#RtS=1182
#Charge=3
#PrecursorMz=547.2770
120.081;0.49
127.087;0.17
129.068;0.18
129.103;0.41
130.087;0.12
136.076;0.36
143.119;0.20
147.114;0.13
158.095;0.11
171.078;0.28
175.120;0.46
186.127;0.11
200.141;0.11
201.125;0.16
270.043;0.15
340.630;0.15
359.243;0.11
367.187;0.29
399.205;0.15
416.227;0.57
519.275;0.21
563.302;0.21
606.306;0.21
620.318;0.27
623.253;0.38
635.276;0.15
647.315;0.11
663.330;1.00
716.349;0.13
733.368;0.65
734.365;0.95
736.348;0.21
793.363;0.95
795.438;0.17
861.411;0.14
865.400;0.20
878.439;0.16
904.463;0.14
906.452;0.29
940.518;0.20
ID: (+57.02)-AHNQDLGLAGSC(+57.02)LAR - tentative, 50%; AH(+57.02)NQDLGLAGSC(+57.02)LAR - speculative, 35%
Too few site-determining ions to place the modification firmly.
Protein's organism: Homo sapiens
Measured neutral mass: 1638.809 Da
Assignments (top candidate):
y6	663.330
b7	793.363
y7	734.365
y1	175.120
b5	623.253
b8	906.452
y5	606.306
b6	736.348
y4	519.275
b1	129.068
y9	904.463
y7-H2O	716.349
y3	359.243
y1-NH3	158.095

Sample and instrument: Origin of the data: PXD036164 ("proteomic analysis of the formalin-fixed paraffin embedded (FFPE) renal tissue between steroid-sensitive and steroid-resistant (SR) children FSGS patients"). Taxonomy: Homo sapiens. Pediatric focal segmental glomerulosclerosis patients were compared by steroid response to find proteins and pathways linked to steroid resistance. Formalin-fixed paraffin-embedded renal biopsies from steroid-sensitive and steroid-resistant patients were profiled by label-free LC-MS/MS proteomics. Sample details: material: kidney biopsy, formalin-fixed paraffin-embedded; clinical group: focal segmental glomerulosclerosis (children). Digested with trypsin. MS/MS on Q Exactive HF, fragmentation by HCD.